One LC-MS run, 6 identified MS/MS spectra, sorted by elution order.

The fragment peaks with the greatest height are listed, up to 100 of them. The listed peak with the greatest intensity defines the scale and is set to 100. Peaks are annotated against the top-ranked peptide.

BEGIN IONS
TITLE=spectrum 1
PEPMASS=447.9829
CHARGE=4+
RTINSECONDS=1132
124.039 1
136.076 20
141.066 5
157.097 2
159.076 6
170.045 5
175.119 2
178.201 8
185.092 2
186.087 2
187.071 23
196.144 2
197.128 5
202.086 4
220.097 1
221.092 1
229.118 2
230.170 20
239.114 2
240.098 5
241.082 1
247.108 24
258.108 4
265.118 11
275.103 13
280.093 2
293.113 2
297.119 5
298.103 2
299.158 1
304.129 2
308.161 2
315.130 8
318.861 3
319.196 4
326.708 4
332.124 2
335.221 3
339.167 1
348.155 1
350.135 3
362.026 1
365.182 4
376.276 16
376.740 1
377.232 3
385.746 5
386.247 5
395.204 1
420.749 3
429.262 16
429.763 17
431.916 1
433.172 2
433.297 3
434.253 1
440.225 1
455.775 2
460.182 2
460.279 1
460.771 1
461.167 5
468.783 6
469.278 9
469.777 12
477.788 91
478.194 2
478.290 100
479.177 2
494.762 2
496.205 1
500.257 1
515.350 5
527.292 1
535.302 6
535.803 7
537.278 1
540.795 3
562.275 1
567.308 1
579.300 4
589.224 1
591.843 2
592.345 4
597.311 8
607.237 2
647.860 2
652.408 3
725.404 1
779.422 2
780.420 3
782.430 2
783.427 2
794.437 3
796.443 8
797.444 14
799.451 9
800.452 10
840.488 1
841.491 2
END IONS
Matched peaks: imm(Y) 136.08 | cleaved tag 230.17 | a(2) 265.12 | b(2)-18 275.10 | b(2) 293.11 | GEQ-18 internal 297.12 | GEQ internal 315.13 | y(6)^3+ 318.86 | y(3)-17^2+ 326.71 | b(3)-18 332.12 | y(3)^2+ 335.22 | b(3) 350.14 | y(1) 376.28 | y(4)-18^2+ 376.74 | y(4)-17^2+ 377.23 | y(4)^2+ 385.75 | y(5)-17^2+ 420.75 | y(5)^2+ 429.26 | y(5)^2+ iso1 429.76 | b(4)-18 461.17 | y(6)-18^2+ 468.78 | y(6)-17^2+ 469.28 | y(6)^2+ 477.79 | YGEQ internal 478.19 | y(6)^2+ iso1 478.29 | b(4) 479.18 | y(2)-17 515.35 | y(7)^2+ 535.30 | y(7)^2+ iso1 535.80 | PSTHR internal 579.30 | b(5)-18 589.22 | y(8)^2+ 591.84 | b(5) 607.24 | y(3)-17 652.41 | y(5)-17 840.49
Match: EYGEQIDPSTHRK(tmt)
Assignment confidence: confident, 99%
Calculated monoisotopic mass: 1787.9005 Da; Order not fixed by the main ion series: E1-Y2, H11-R12

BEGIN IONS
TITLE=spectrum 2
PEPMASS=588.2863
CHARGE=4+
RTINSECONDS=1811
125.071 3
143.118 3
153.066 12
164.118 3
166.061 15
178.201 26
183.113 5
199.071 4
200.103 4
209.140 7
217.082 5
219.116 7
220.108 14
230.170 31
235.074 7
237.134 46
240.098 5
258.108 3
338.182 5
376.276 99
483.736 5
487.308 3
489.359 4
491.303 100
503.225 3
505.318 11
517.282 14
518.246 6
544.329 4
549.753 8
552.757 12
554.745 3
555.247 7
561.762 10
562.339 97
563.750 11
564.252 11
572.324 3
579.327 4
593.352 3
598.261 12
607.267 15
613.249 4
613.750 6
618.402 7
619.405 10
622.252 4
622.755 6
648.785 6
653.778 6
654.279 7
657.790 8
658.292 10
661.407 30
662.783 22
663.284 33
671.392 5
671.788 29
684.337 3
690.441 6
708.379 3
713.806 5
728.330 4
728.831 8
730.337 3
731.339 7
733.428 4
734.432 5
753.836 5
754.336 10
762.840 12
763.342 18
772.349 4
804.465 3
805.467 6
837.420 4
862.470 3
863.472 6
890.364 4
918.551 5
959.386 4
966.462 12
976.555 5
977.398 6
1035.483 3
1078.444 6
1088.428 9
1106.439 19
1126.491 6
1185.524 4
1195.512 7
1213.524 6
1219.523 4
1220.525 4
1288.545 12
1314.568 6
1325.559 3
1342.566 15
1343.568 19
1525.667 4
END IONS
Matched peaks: SE-18 internal 199.07 | a(2) 209.14 | SE internal 217.08 | cleaved tag 230.17 | SM(ox) internal 235.07 | b(2) 237.13 | b(3) 338.18 | y(1) 376.28 | b(8)^2+ 483.74 | y(2) 491.30 | y(3)-18 544.33 | b(9)-18^2+ 554.75 | y(3) 562.34 | b(9)^2+ 563.75 | b(9)^2+ iso1 564.25 | b(5) 593.35 | b(10)-18^2+ 598.26 | b(10)^2+ 607.27 | y(4) 661.41 | b(11)-18^2+ 662.78 | b(11)-18^2+ iso1 663.28 | b(11)^2+ 671.79 | b(6) 708.38 | b(12)^2+ 728.33 | b(13)-18^2+ 762.84 | b(13)-18^2+ iso1 763.34 | b(7) 837.42 | b(8) 966.46 | b(9) 1126.49 | a(10) 1185.52 | b(10)-18 1195.51 | b(10) 1213.52 | a(11) 1314.57 | b(11) 1342.57 | b(11) iso1 1343.57 | b(13)-17 1525.67
Match: VHTVRDEEC(cam)SELSM(ox)VADK(tmt)
Assignment confidence: confident, 99%
Calculated monoisotopic mass: 2349.1144 Da; Order not fixed by the main ion series: V1-H2, V4-R5, S13-M14

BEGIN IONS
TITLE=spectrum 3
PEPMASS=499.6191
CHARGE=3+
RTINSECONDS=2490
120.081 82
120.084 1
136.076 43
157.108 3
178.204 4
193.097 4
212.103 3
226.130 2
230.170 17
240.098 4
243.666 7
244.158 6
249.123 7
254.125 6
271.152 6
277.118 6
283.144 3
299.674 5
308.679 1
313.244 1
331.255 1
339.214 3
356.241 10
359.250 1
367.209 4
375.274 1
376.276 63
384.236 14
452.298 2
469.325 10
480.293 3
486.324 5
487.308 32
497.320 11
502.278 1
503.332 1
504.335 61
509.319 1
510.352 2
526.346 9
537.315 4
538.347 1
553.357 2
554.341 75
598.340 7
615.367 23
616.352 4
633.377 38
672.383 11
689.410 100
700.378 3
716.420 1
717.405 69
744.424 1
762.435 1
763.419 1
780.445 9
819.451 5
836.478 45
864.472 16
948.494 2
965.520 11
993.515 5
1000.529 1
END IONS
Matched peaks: imm(F) 120.08 | imm(Y) 136.08 | cleaved tag 230.17 | y(2)-17^2+ 244.16 | FE-28 internal 249.12 | b(2)-17 254.13 | b(2) 271.15 | FE internal 277.12 | y(3)-17^2+ 308.68 | a(3) 356.24 | y(1)-17 359.25 | b(3)-17 367.21 | y(1) 376.28 | b(3) 384.24 | a(4) 469.33 | b(4)-17 480.29 | y(2)-18 486.32 | y(2)-17 487.31 | b(4) 497.32 | y(2) 504.34 | a(5) 526.35 | b(5)-17 537.32 | b(5) 554.34 | y(3)-18 615.37 | y(3)-17 616.35 | y(3) 633.38 | a(6) 689.41 | b(6)-17 700.38 | b(6) 717.41 | y(4)-18 762.44 | y(4)-17 763.42 | y(4) 780.45 | a(7) 836.48 | b(7) 864.47 | a(8) 965.52 | b(8) 993.52 | y(6) 1000.53
Match: RNIIGYFEQK(tmt)
Assignment confidence: confident, 99%
Calculated monoisotopic mass: 1495.8350 Da; Order not fixed by the main ion series: R1-N2

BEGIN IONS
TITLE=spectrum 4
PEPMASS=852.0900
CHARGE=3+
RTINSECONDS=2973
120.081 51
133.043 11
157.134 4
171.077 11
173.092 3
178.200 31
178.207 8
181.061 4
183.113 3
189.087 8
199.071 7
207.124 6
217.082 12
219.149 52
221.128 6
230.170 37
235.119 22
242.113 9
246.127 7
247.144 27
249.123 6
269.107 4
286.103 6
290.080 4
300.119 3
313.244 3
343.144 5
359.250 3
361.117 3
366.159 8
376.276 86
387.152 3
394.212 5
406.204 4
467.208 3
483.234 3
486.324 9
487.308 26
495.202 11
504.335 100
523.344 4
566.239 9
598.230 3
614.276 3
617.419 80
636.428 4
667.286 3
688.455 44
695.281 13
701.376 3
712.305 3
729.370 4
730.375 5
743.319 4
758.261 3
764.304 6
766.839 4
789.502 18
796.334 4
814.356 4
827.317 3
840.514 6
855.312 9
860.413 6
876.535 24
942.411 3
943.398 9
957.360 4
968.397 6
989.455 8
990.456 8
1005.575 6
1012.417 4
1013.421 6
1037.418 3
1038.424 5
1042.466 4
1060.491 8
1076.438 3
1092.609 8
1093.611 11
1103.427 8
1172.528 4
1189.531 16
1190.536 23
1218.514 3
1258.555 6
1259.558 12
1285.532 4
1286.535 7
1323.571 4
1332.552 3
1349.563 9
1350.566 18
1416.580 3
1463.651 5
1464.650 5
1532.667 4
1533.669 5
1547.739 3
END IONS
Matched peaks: imm(F) 120.08 | imm(C(cam)) 133.04 | ST-18 internal 171.08 | TA internal 173.09 | ST internal 189.09 | SE-18 internal 199.07 | PH-28 internal 207.12 | SE internal 217.08 | a(2) 219.15 | FT-28 internal 221.13 | cleaved tag 230.17 | PH internal 235.12 | b(2) 247.14 | FT internal 249.12 | HM internal 269.11 | EC(cam) internal 290.08 | y(1)-17 359.25 | AEC(cam) internal 361.12 | PHM internal 366.16 | y(1) 376.28 | b(3) 394.21 | TPHM internal 467.21 | FTPH internal 483.23 | y(2)-18 486.32 | y(2)-17 487.31 | PHME internal 495.20 | y(2) 504.34 | PHMEA internal 566.24 | y(3) 617.42 | y(4) 688.46 | PHMEAE internal 695.28 | a(6) 701.38 | b(6) 729.37 | y(5) 789.50 | b(7) 860.41 | y(6) 876.54 | b(8) 989.46 | b(8) iso1 990.46 | y(7) 1005.58 | b(9) 1060.49 | y(8) 1092.61 | b(10) 1189.53 | b(11) 1349.56
Match: FVFTPHMEAEC(cam)LSESTALQK(tmt)
Assignment confidence: confident, 99%
Calculated monoisotopic mass: 2553.2446 Da; Order not fixed by the main ion series: F1-V2, T4-H6

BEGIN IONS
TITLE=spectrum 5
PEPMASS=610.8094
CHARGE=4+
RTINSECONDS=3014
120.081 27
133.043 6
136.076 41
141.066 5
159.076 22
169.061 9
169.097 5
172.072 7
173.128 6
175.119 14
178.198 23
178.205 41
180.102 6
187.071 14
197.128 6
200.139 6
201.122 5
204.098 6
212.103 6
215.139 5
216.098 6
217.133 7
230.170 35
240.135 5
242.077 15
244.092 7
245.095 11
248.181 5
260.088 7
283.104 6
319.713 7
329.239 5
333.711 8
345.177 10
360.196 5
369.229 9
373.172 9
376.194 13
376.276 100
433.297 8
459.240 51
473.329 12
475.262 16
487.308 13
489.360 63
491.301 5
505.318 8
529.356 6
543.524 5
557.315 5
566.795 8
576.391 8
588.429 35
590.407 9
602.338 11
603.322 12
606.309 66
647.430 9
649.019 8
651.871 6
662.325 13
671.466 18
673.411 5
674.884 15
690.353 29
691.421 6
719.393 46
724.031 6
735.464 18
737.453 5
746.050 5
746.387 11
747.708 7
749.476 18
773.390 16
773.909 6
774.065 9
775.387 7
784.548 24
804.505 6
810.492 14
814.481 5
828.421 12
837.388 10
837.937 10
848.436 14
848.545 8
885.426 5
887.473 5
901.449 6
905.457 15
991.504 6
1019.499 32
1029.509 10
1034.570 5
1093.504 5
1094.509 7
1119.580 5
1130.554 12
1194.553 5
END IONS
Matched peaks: imm(F) 120.08 | y(1) 175.12 | cleaved tag 230.17 | y(3) 376.19 | b(3) 459.24 | y(4) 475.26 | y(5) 603.32 | b(4) 606.31 | y(6) 690.35 | b(5) 719.39 | y(7)-64 773.39 | y(7) 837.39 | b(6) 848.44 | y(8)-64 901.45 | b(7) 905.46 | a(8) 991.50 | b(8) 1019.50 | y(10)-64 1029.51 | y(10) 1093.50 | y(10) iso1 1094.51 | y(11)-64 1130.55 | y(11) 1194.55
Match: (tmt)-GGDFLEGNIITGAQM(ox)SQVNSR picked at isotope +1
Assignment confidence: confident, 99%
Calculated monoisotopic mass: 2438.2063 Da; Order not fixed by the main ion series: G1-D3, G12-Q14, N19-S20

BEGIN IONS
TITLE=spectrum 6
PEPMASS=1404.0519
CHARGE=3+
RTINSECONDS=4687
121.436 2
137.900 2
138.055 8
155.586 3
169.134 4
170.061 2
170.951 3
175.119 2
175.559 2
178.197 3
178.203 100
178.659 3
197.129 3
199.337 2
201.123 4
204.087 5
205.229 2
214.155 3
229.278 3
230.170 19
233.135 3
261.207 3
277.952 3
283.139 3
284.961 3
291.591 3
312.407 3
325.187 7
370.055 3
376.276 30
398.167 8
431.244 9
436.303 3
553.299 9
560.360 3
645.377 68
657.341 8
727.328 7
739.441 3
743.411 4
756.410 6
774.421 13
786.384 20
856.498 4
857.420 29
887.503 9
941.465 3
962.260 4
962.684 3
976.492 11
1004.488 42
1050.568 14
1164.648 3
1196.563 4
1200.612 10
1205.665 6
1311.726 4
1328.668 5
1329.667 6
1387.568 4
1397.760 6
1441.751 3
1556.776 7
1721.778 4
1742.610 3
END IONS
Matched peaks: PV-28 internal 169.13 | PV internal 197.13 | cleaved tag 230.17 | PQG internal 283.14 | PVQ internal 325.19 | y(1) 376.28 | PQGD internal 398.17 | b(3) 431.24 | PVQLD internal 553.30 | y(4) 645.38 | b(5) 657.34 | y(5)-18 756.41 | y(5) 774.42 | b(6) 786.38 | b(7) 857.42 | y(6) 887.50 | a(8) 976.49 | b(8) 1004.49 | y(7) 1050.57 | b(10) 1200.61 | b(11) 1328.67 | b(11) iso1 1329.67 | y(10) 1397.76 | b(12) 1441.75 | b(13) 1556.78
Match: (tmt)-GGSPEEAFPVQLDLTTNPQGDTLDVSFLYLEPGDK(tmt) picked at isotope +2
Assignment confidence: probable, 90%
Calculated monoisotopic mass: 4207.1254 Da; Order not fixed by the main ion series: G1-S3, P4-E5, P9-V10, L14-V25, S26-L28, P32-D34

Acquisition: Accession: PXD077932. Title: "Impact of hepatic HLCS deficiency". organism=Mus musculus. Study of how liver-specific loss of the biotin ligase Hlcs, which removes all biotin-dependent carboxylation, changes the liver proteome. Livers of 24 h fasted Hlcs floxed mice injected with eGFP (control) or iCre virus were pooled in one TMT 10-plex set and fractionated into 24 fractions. The sample: run type: fraction series; material: liver; genotype: Hlcs floxed; time: 24 h fasted; tmt mix: eGFP-injected control and iCre-injected Hlcs liver knockout; fraction: 2. The protease here was trypsin. Setup: Orbitrap Fusion Lumos, HCD.